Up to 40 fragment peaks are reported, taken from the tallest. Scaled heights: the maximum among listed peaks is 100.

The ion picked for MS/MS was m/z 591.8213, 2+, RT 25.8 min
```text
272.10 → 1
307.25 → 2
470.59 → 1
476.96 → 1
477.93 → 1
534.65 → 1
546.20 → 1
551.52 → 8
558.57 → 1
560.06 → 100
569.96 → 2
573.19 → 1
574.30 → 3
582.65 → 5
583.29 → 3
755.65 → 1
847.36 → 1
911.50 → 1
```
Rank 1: RDYVITM(ox)IR - good
Mass error: +4.5 ppm; Bond coverage: 0 of 8; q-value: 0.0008
Peak assignments: parent-H2O^2 582.65

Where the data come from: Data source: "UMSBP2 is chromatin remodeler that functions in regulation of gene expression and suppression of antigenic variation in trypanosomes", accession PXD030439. Sample organism: Trypanosoma brucei. The peptides come from proteins digested with trypsin. Spectra were recorded on LTQ Orbitrap using CID fragmentation. Fragment masses are of low resolution, good to about 0.5 m/z.